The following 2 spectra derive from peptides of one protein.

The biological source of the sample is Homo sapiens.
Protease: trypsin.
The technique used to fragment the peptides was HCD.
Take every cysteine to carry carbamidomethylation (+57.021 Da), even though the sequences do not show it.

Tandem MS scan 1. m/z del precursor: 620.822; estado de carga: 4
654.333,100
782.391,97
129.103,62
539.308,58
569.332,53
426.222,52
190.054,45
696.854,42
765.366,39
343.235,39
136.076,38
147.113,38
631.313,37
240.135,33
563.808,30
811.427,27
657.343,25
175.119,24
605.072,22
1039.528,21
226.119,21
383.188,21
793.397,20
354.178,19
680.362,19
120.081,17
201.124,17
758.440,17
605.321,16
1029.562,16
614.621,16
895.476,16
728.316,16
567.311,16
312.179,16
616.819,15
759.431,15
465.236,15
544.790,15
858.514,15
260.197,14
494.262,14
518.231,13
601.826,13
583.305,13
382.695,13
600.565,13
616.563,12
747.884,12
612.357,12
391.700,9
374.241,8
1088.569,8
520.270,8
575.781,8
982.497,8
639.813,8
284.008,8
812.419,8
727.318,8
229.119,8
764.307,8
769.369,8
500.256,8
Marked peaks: y1 at 175.119; y2 at 312.179; y3 at 426.222; y4 at 539.308; y5 at 654.333; y6 at 782.391; y6++ at 391.700; y7 at 895.476; y8 at 982.497; y9 at 1039.528; y9++ at 520.270; y12++ at 696.854; b1 at 190.054; b4 at 518.231; b5 at 631.313; b8++ at 494.262; b9 at 1088.569; b9++ at 544.790; b11++ at 657.343; b13+++ at 500.256; b14++ at 793.397; y6-NH3 at 765.366; y6-H2O++ at 382.695; y6-NH3++ at 383.188; y10-NH3++ at 575.781; y11-NH3++ at 639.813; b5-CH4SO at 567.311; parent-NH3++++ at 616.563; SI internal at 201.124; PQ internal at 226.119; ID internal at 229.119; PQQ internal at 354.178; parent-NH3++++ M+1 at 616.819
Proposed peptide: (+42.01)-M(+15.99)EKALKIDTPQQGSIQDINHR (confident)

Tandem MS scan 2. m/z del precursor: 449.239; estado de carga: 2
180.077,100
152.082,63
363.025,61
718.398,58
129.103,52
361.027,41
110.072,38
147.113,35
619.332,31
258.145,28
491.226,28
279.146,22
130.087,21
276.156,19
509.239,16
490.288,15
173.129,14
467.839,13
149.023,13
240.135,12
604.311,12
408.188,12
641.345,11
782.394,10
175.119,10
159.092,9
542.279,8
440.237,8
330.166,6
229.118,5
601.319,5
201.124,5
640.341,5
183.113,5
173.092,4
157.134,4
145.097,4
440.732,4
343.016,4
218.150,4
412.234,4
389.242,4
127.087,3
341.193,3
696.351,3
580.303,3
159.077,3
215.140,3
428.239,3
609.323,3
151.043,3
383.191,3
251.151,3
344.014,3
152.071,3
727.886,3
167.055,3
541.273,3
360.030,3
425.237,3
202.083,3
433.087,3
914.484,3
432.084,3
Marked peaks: y1 at 147.113; y2 at 276.156; y3 at 389.242; y4 at 490.288; y5 at 619.332; y6 at 718.398; b1 at 180.077; b2 at 279.146; b3 at 408.188; b4 at 509.239; y1-H2O at 129.103; y1-NH3 at 130.087; y2-H2O at 258.145; y5-H2O at 601.319; b4-H2O at 491.226; b5-H2O at 604.311; a1 at 152.082; a2 at 251.151; parent-H2O++ at 440.237; VE-CO internal at 201.124; TL internal at 215.140; VE internal at 229.118; VET internal at 330.166; immonium H at 110.072
Proposed peptide: (+42.01)-HVETLEK (confident)

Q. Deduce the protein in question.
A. Interleukin-36 alpha (IL36A, Q9UHA7).

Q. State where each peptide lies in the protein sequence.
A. MEKALKIDTPQQGSIQDINHR (1-21), HVETLEK (51-57).

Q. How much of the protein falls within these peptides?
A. Coverage = 28/158 residues = 18%.